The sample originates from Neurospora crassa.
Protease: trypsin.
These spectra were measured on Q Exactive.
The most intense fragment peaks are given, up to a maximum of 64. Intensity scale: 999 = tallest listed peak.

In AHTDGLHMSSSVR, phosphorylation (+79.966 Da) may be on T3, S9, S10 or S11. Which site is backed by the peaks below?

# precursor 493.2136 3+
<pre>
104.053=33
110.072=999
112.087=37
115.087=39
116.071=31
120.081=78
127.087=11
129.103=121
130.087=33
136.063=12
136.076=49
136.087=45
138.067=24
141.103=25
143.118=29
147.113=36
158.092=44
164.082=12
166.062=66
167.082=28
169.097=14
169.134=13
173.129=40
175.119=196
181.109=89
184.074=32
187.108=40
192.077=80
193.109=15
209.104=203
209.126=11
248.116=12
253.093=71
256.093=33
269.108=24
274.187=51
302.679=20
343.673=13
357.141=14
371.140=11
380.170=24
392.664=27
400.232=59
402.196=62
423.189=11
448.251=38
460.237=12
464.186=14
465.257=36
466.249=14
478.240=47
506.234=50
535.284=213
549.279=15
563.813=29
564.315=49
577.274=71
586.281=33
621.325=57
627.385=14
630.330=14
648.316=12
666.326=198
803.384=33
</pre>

T3 accounts for y7++ at 402.196, y5+ at 535.284 and y6+ at 666.326, which S9 cannot do. y7++ at 402.196, y5+ at 535.284 and y6+ at 666.326 can be matched with the modification on T3, but not with it on S10. ion(s): y7++ at 402.196, y5+ at 535.284 and y6+ at 666.326 | fits: T3 | does not fit: S11. It sits on T3: AHT(ph)DGLHMSSSVR.

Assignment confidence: 99%
What each peak is: immonium H (110.072), y5+ (535.284), b2+ (209.104), y6+ (666.326), y1+ (175.119), a2+ (181.109), b6-H3PO4+ (577.274), y7++ (402.196), y2+ (274.187), y9-H2O++ (478.240), y1-NH3+ (158.092), int SV (187.108), y4+ (448.251), immonium R-NH3 (112.087), y7+ (803.384), immonium M (104.053), y11-H3PO4++ (586.281), int HM (269.108), int SV-H2O (169.097), b5-H3PO4+ (464.186), y6-H2O+ (648.316), b8-H3PO4++ (423.189)